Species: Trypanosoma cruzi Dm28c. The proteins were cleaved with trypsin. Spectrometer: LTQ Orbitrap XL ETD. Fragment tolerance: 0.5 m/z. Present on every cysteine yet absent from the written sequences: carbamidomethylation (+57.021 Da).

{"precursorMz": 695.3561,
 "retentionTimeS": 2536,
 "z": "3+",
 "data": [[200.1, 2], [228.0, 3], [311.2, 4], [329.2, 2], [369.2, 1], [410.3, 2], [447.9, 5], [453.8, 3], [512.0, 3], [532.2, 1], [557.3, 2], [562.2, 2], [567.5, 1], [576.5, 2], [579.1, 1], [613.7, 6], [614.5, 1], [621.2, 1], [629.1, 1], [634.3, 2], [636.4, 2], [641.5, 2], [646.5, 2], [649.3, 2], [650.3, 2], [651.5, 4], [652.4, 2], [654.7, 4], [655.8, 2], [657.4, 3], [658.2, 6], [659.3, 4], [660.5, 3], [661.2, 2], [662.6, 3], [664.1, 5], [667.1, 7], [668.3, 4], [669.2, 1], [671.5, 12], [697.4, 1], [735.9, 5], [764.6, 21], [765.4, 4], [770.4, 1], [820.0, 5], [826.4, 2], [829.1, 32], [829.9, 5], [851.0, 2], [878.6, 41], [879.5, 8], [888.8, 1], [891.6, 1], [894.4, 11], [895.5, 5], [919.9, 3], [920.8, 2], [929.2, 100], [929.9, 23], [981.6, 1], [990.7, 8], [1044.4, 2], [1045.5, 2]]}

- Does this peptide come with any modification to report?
  Nope.

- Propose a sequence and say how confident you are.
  {"NLTVEGVGYEKPGYETTVK": "very high, 99%"}

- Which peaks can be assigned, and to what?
  929.2	y17^2+
878.6	y16^2+
829.1	y15^2+
764.6	y14^2+
894.4	y8
658.2	y11^2+
447.9	y8^2+
895.5	y8 13C
735.9	y13^2+
311.2	b3-H2O
512.0	y9^2+
228.0	b2
557.3	b5
200.1	a2

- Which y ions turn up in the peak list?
  y8, y9, y11, y13, y14, y15, y16 and y17.

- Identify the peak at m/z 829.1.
  The peak at m/z 829.1 belongs to y15^2+, i.e. the last 15 residues (EGVGYEKPGYETTVK), charge 2+.